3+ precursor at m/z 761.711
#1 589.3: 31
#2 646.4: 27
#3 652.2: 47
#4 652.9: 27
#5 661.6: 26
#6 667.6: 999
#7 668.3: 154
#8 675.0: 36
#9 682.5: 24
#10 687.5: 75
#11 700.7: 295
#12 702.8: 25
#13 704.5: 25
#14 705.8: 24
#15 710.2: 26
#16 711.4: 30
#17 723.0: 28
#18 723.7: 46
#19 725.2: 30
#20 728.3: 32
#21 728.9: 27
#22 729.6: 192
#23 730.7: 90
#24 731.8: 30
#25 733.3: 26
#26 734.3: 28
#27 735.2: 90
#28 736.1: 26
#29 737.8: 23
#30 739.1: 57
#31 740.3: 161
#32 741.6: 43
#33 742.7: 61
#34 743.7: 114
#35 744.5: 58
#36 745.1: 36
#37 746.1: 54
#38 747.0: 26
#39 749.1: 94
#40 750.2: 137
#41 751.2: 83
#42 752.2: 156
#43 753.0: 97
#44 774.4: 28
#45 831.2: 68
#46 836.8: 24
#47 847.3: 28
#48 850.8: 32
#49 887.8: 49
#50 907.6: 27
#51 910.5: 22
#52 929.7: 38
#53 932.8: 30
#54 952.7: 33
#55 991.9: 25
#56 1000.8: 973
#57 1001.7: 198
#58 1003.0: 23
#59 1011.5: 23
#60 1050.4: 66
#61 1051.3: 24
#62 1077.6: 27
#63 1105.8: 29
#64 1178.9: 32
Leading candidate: LAVPEIESAAPDSM[+15.9949]HATDATLK
Posterior probability: 0.90
Other possibilities: none close
Modified residues: oxidation on M14
Elemental formula: C97H159N25O36S
Cleavages seen: 4 of 21
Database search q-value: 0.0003
Protein's organism: Selaginella moellendorffii
Measured neutral mass: 2282.111 Da
Labelled peaks:
- 667.6: y19+++
- 700.7: y20+++
- 752.2: b7
- 910.5: b9
- 1000.8: y19++

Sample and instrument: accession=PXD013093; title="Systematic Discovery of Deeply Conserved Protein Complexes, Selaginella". The sample was sourced from Selaginella moellendorffii. Recorded for this sample: run type: fraction series; material: green tissue; extract: native protein extract, size exclusion chromatography; fraction: SEC fraction 05. The proteins underwent trypsin digestion. The instrument used was Orbitrap Fusion Lumos. Low-resolution MS/MS; allow 0.5 m/z on fragment masses.